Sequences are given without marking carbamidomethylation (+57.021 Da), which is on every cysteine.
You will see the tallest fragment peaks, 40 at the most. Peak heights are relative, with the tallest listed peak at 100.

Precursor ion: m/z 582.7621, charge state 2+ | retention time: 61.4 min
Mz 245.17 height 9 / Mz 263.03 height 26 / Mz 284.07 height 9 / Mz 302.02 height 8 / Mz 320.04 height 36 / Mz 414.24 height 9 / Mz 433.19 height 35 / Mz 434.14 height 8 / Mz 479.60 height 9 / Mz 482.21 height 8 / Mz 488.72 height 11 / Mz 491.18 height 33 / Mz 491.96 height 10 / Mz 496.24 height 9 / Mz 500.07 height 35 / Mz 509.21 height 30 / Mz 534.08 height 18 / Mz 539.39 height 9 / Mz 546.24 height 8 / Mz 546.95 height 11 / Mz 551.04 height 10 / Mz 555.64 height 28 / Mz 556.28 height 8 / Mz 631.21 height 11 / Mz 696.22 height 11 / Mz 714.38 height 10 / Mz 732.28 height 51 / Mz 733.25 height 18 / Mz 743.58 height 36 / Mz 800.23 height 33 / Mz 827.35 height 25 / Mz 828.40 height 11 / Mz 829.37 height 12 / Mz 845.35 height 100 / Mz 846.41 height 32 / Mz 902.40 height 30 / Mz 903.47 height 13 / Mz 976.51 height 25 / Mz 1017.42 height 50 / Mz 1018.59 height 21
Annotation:
| m/z | ion |
|---|---|
| 263.03 | y2 |
| 320.04 | y3 |
| 433.19 | y4 |
| 534.08 | y5 |
| 976.51 | y9 |
| 488.72 | y9 2+ |
| 539.39 | y10 2+ |
| 631.21 | b6 |
| 732.28 | b7 |
| 845.35 | b8 |
| 902.40 | b9 |
| 1017.42 | b10 |
| 509.21 | b10 2+ |
| 302.02 | y3-H2O |
| 827.35 | b8-H2O |
| 434.14 | y4 isotope |
| 733.25 | b7 isotope |
| 828.40 | b8-H2O isotope |
| 846.41 | b8 isotope |
| 903.47 | b9 isotope |
| 1018.59 | b10 isotope |
ID: STTGHFTIGDE
Assignment confidence: 0.99
Error: +0.1 ppm
Cleavages seen: 7 of 10
Residues whose order the peaks leave open: T3-F6

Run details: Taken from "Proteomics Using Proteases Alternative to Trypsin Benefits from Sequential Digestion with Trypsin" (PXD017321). Organism of origin: Schizosaccharomyces pombe OY26. The sample: strain: oy26; material: whole cell lysate; extract: in-gel digest with GluC. Digestion enzyme: Glu-C. Spectra were recorded on LTQ Orbitrap Elite using CID fragmentation. Expect fragment mass errors of up to 0.5 m/z.